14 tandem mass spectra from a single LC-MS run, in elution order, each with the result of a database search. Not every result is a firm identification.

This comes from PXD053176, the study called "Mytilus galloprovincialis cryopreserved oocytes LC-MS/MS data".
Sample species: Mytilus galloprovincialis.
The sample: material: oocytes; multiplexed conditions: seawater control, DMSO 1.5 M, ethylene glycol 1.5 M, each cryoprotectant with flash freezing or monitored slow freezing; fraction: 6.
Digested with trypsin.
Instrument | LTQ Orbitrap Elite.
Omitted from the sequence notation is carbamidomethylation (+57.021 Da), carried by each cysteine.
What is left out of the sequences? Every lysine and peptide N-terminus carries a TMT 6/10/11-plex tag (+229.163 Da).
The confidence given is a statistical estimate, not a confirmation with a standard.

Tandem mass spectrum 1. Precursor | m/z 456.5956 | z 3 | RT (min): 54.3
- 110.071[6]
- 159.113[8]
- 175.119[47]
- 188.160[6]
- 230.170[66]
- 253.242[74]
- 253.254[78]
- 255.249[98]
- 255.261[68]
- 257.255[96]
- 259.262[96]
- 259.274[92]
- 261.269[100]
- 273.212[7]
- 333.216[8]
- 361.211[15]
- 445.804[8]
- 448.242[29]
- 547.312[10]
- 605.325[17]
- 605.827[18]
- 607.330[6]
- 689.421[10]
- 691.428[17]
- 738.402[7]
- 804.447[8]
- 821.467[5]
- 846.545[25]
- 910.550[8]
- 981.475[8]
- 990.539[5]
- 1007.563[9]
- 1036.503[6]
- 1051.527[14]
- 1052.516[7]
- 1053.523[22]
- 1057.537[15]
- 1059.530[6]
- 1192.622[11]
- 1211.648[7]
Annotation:
175.119  y_1
821.467  y_5
1007.563  y_7
361.211  b_1
448.242  b_2
547.312  b_3
804.447  y_5-NH3
990.539  y_7-NH3
333.216  a_1
230.170  intact tag
Putative IDs:
1) MSVSSKDR - good
Explained intensity: 18%
Cleavages seen: 4 of 7
Observed mass: 1366.765 Da
Order not fixed by the main ion series: S4-D7

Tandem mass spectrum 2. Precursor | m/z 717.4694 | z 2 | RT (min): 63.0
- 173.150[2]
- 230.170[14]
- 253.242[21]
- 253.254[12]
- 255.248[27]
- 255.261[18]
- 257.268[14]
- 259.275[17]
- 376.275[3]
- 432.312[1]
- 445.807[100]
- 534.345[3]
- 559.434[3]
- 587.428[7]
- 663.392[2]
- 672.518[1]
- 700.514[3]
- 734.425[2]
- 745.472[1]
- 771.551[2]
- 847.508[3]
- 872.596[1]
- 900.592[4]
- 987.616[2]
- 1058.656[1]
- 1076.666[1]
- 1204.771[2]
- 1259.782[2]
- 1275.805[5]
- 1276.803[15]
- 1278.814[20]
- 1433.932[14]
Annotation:
376.275  y_1
534.345  y_3
663.392  y_4
734.425  y_5
847.508  y_6
587.428  b_1
700.514  b_2
771.551  b_3
900.592  b_4
987.616  b_5
1058.656  b_6
559.434  a_1
672.518  a_2
872.596  a_4
1433.932  parent
230.170  intact tag
Putative IDs:
1) KLAESAK - good
Explained intensity: 20%
Cleavages seen: 6 of 6
Observed mass: 1432.924 Da
Order not fixed by the main ion series: none

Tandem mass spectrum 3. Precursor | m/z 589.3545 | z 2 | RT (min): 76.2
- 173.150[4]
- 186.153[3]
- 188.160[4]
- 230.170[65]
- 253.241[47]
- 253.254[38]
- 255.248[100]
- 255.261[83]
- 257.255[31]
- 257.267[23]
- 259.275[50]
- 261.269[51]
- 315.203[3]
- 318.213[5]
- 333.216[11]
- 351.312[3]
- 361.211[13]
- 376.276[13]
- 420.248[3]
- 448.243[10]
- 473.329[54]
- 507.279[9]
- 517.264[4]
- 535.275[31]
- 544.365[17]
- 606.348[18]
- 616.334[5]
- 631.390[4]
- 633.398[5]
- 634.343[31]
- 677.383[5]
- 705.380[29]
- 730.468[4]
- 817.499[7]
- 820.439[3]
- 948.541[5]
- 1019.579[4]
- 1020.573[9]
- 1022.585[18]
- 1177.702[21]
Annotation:
376.276  y_1
473.329  y_2
544.365  y_3
730.468  y_5
817.499  y_6
361.211  b_1
448.243  b_2
535.275  b_3
634.343  b_4
705.380  b_5
517.264  b_3-H2O
616.334  b_4-H2O
333.216  a_1
420.248  a_2
507.279  a_3
606.348  a_4
677.383  a_5
1177.702  parent
230.170  intact tag
Putative IDs:
1) MSSVAPK - firm
Explained intensity: 41%
Cleavages seen: 6 of 6
Protein match: Dipeptidyl peptidase 1 (MGAL_10B025597, A0A8B6HD04)
Protein's organism: Mytilus galloprovincialis
Observed mass: 1176.694 Da
Order not fixed by the main ion series: none

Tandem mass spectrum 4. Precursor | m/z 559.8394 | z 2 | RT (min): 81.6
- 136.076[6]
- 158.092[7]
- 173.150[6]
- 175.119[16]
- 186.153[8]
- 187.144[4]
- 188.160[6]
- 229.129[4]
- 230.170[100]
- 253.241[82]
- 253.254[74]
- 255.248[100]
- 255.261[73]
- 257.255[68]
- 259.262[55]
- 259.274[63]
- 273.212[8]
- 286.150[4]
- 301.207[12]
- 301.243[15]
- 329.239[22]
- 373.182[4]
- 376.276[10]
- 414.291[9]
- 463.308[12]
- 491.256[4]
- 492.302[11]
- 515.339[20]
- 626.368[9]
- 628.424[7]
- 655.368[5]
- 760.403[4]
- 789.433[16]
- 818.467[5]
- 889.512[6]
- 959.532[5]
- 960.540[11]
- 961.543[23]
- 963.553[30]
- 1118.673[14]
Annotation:
175.119  y_1
491.256  y_5
818.467  y_8
301.207  b_1
414.291  b_2
515.339  b_3
628.424  b_4
158.092  y_1-NH3
229.129  y_2-NH3
286.150  y_3-NH3
373.182  y_4-NH3
273.212  a_1
1118.673  parent
230.170  intact tag
Putative IDs:
1) ALTLTSGAR - good
Explained intensity: 23%
Cleavages seen: 5 of 8
Protein match: ABC-type glutathione-S-conjugate transporter (MGAL_10B021373, A0A8B6GJ30)
Protein's organism: Mytilus galloprovincialis
Observed mass: 1117.664 Da
Order not fixed by the main ion series: T5-A8

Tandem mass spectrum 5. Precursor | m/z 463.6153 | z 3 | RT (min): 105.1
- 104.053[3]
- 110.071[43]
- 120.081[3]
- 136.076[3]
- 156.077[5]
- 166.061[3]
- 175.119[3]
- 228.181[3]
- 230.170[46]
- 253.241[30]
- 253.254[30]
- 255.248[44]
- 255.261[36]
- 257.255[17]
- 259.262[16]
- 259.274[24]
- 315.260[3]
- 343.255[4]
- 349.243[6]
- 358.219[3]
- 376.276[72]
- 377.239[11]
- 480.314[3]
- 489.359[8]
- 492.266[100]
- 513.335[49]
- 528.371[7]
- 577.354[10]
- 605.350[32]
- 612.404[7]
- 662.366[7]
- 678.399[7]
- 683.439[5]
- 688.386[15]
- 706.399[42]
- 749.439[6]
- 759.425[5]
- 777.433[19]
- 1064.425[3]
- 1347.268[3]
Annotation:
376.276  y_1
513.335  y_2
612.404  y_3
683.439  y_4
377.239  b_1
492.266  b_2
605.350  b_3
706.399  b_4
777.433  b_5
688.386  b_4-H2O
759.425  b_5-H2O
349.243  a_1
577.354  a_3
678.399  a_4
749.439  a_5
110.071  H immonium
120.081  F immonium
230.170  intact tag
Putative IDs:
1) FDITAVHK - firm
Explained intensity: 65%
Cleavages seen: 7 of 7
Protein match: Large ribosomal subunit protein mL39 (MGAL_10B003567, A0A8B6FKD2)
Protein's organism: Mytilus galloprovincialis
Observed mass: 1387.824 Da
Order not fixed by the main ion series: none

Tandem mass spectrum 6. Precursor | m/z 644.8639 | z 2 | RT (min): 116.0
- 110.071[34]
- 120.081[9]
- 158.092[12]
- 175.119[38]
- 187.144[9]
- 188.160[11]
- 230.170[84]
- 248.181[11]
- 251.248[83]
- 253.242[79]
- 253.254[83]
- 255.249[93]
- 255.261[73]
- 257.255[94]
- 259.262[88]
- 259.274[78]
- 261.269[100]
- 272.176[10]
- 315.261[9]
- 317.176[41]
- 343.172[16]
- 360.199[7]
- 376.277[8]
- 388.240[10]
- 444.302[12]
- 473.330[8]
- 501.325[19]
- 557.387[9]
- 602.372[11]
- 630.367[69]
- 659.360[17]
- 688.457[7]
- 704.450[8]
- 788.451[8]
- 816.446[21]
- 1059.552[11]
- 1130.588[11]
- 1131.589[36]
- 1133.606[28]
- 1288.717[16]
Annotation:
175.119  y_1
360.199  y_3
659.360  y_5
388.240  b_2
501.325  b_3
630.367  b_4
816.446  b_5
158.092  y_1-NH3
343.172  y_3-NH3
473.330  a_3
602.372  a_4
788.451  a_5
1288.717  parent
230.170  intact tag
Putative IDs:
1) GTIEWLNAR - firm
Explained intensity: 24%
Cleavages seen: 6 of 8
Protein match: lysophospholipase (MGAL_10B092304A, A0A8B6H9N0)
Protein's organism: Mytilus galloprovincialis
Observed mass: 1287.713 Da
Order not fixed by the main ion series: G1-T2, N7-A8

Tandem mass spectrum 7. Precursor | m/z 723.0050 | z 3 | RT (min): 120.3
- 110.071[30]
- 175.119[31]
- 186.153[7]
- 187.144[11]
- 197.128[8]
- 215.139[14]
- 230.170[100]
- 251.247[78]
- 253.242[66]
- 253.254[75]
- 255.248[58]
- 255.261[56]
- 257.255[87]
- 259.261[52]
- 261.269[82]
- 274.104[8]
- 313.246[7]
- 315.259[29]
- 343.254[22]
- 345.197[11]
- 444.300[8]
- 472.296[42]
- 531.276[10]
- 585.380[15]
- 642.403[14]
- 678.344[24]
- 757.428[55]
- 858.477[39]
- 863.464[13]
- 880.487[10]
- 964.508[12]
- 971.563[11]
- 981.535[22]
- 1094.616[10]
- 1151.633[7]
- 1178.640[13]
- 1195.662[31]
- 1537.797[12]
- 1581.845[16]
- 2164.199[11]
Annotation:
175.119  y_1
345.197  b_1
531.276  b_2
678.344  b_3
110.071  H immonium
230.170  intact tag
Putative IDs:
1) DWFHQMYNEGNGNGLR - good
Explained intensity: 17%
Cleavages seen: 4 of 15
Protein match: Uncharacterized protein (MGAL_10B021921, A0A8B6EXQ9)
Protein's organism: Mytilus galloprovincialis
Observed mass: 2165.993 Da
Order not fixed by the main ion series: H4-L15

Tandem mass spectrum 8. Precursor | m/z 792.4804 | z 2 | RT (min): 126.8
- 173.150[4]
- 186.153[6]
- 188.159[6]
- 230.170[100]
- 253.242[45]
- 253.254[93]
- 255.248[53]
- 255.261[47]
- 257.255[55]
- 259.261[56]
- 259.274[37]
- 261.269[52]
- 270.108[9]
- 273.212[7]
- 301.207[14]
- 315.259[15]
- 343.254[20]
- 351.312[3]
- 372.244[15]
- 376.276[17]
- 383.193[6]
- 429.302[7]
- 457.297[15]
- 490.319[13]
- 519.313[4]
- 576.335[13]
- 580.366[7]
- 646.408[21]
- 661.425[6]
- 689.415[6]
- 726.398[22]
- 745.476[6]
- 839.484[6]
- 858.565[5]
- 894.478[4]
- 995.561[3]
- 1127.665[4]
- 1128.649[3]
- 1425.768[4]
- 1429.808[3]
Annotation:
376.276  y_1
490.319  y_2
646.408  y_4
745.476  y_5
858.565  y_6
1127.665  y_9
343.254  b_1
457.297  b_2
726.398  b_5
839.484  b_6
315.259  a_1
429.302  a_2
230.170  intact tag
Putative IDs:
1) LNPGDLVGVNK - firm
Explained intensity: 31%
Cleavages seen: 7 of 10
Protein match: 26S proteasome regulatory subunit T5 (MGAL_10B045249, A0A8B6BI87)
Protein's organism: Mytilus galloprovincialis
Observed mass: 1582.946 Da
Order not fixed by the main ion series: P3-D5, G8-V9
Probably mixed in: AAFGLANEGFK (2+, m/z 791.95): b_2 372.244, b_3 519.313, b_4 576.335, y_3 580.366, b_5 689.415

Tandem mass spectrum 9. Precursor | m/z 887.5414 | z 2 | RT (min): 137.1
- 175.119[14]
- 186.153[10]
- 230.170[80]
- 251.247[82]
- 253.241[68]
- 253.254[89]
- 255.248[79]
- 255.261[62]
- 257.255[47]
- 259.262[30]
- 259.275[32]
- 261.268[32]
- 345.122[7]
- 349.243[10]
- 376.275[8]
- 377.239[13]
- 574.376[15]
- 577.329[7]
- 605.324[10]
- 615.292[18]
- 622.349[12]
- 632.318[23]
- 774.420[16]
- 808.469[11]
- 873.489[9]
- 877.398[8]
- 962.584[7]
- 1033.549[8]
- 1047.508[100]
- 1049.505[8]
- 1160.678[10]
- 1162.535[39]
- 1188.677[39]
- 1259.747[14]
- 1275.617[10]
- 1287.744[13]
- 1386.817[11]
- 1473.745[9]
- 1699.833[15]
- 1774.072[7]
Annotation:
376.275  y_1
574.376  y_3
774.420  b_6
873.489  b_7
1774.072  parent
230.170  intact tag
Putative IDs:
1) GTTLGDVLLTPTK - fair
Observed mass: 1773.068 Da

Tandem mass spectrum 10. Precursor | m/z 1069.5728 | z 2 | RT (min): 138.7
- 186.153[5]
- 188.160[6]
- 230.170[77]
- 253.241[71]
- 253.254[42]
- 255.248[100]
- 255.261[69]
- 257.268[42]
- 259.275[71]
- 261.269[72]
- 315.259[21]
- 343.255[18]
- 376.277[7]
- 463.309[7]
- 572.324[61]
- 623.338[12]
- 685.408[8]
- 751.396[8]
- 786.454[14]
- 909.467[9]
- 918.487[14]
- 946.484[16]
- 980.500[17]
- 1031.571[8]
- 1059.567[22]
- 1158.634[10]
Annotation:
376.277  y_1
463.309  y_2
623.338  y_3
751.396  y_4
909.467  y_6
980.500  y_7
343.255  b_1
572.324  b_4
685.408  b_5
786.454  b_6
946.484  b_7
1059.567  b_8
1158.634  b_9
315.259  a_1
918.487  a_7
1031.571  a_8
230.170  intact tag
Putative IDs:
1) IGGDITCLVAGTQCSK - firm
Explained intensity: 41%
Cleavages seen: 12 of 15
Protein match: Electron transfer flavoprotein subunit alpha (MGAL_10B018844, A0A8B6GN87)
Protein's organism: Mytilus galloprovincialis
Observed mass: 2137.131 Da
Order not fixed by the main ion series: G2-D4, G11-T12

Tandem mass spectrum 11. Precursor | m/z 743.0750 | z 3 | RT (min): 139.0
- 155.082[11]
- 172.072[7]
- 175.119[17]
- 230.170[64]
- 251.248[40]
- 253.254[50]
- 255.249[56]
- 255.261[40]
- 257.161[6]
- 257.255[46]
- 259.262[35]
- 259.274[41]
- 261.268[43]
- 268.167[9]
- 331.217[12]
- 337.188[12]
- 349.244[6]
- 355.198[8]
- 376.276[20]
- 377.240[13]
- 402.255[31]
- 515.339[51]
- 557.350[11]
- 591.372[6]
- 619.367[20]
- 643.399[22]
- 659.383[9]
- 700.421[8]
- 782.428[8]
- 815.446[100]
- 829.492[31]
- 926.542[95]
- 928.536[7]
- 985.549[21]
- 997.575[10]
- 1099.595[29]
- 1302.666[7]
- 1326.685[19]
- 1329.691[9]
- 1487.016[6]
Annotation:
175.119  y_1
659.383  y_6
829.492  y_8
926.542  y_9
997.575  y_10
331.217  b_1
402.255  b_2
515.339  b_3
643.399  b_4
700.421  b_5
815.446  b_6
928.536  b_7
985.549  b_8
1099.595  b_9
257.161  y_2-NH3
155.082  internal PG
172.072  internal GN
268.167  internal PGL
355.198  internal PGLS
230.170  intact tag
Putative IDs:
1) TALQGDLGNMAPGLSVQAVR - firm
Explained intensity: 53%
Cleavages seen: 14 of 19
Protein match: Band 7 domain-containing protein (MGAL_10B043190, A0A8B6GGD0)
Protein's organism: Mytilus galloprovincialis
Observed mass: 2226.203 Da
Order not fixed by the main ion series: G13-L14, S15-V19

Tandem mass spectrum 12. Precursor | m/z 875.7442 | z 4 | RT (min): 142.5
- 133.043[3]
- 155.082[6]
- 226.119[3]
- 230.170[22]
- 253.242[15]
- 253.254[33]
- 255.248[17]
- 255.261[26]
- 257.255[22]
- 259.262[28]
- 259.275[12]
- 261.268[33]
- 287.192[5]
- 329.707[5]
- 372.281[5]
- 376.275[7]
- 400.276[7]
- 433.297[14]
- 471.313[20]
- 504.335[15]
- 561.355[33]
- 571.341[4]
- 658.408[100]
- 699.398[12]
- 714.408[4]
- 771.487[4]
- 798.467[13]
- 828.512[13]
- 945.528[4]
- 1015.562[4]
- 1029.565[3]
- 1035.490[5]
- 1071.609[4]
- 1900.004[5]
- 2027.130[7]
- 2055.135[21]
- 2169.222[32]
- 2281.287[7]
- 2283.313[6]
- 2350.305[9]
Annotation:
376.275  y_1
433.297  y_2
504.335  y_3
561.355  y_4
658.408  y_5
329.707  y_5++
771.487  y_6
828.512  y_7
287.192  b_1
400.276  b_2
471.313  b_3
2169.222  b_13
372.281  a_2
155.082  internal PG
226.119  internal PGA
133.043  C(cam) immonium
230.170  intact tag
Putative IDs:
1) GIAPPEKKEECEIICMVGLPGAGK - good
Explained intensity: 50%
Cleavages seen: 11 of 23
Protein match: Heterogeneous nuclear ribonucleoprotein U-like protein 1 (MGAL_10B089237, A0A8B6GMB0)
Protein's organism: Mytilus galloprovincialis
Observed mass: 3498.948 Da
Order not fixed by the main ion series: P4-I13, I14-V17

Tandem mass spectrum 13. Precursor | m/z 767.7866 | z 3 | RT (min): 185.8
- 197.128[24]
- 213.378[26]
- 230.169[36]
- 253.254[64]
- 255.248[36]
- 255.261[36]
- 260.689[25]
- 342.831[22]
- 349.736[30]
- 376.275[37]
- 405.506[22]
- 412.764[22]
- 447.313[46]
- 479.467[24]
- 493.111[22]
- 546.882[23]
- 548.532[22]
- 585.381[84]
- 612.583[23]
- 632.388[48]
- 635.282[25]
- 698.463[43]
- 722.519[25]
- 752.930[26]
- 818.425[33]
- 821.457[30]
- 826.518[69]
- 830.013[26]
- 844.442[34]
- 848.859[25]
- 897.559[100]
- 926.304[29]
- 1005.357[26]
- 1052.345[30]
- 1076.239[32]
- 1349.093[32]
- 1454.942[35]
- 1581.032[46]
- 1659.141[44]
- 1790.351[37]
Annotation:
376.275  y_1
447.313  y_2
632.388  y_4
585.381  b_3
698.463  b_4
826.518  b_5
897.559  b_6
230.169  intact tag
Putative IDs:
1) LLELQAITAAVESTGQAK - good
Explained intensity: 33%
Cleavages seen: 7 of 17
Observed mass: 2300.338 Da
Order not fixed by the main ion series: L1-E3, I7-T14, G15-Q16

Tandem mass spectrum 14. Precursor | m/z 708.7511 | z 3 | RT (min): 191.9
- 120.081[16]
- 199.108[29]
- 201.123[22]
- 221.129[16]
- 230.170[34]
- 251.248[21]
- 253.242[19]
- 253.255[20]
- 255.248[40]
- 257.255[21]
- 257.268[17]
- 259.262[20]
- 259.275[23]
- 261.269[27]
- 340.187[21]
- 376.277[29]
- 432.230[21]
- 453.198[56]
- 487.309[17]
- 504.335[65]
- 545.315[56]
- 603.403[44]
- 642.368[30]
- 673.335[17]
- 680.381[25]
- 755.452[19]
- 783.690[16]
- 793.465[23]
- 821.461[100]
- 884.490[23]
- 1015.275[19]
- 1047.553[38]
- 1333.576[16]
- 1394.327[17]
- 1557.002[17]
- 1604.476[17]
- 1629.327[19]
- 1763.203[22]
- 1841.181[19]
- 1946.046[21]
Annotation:
376.277  y_1
504.335  y_2
603.403  y_3
545.315  b_3
821.461  b_5
1047.553  b_7
487.309  y_2-NH3
793.465  a_5
340.187  internal IPE
120.081  F immonium
230.170  intact tag
Putative IDs:
1) VSEYIPEIITFVQK - good
Explained intensity: 41%
Cleavages seen: 6 of 13
Observed mass: 2123.231 Da
Order not fixed by the main ion series: V1-E3, Y4-I5, P6-E7, I8-F11